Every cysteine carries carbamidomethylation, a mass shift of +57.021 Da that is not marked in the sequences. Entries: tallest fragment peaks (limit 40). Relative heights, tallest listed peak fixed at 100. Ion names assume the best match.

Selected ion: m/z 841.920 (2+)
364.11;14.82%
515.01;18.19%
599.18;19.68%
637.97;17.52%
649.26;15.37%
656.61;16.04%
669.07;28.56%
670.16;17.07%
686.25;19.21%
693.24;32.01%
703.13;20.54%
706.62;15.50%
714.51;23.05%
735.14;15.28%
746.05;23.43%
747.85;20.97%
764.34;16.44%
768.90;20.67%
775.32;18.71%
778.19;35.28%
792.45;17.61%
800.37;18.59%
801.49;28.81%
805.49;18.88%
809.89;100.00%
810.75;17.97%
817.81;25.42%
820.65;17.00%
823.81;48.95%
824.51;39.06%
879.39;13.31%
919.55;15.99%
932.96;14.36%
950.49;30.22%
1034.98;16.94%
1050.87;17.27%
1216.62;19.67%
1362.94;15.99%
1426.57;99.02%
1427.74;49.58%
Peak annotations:
  649.26 y(5)
  764.34 y(6)
  879.39 y(7)
  950.49 y(8)
  1426.57 y(12)
  778.19 y(13)++
  919.55 b(8)
  768.90 b(13)++ or y(13)-H2O++
  1427.74 y(12) 13C
Top candidate: KKPDYTADDM[Oxidation]ILEK
Certainty: confident
Competing matches: -
Explained intensity: 29%
Cleavages seen: 6 of 13
Observed mass: 1681.825 Da
Residues the ladder does not order: P3-T6, M10-K14

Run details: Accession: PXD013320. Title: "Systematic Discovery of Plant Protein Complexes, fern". Sample species: Ceratopteris richardii. The peptides result from digestion with trypsin. Data were collected on Orbitrap Fusion. Fragment tolerance: 0.5 m/z.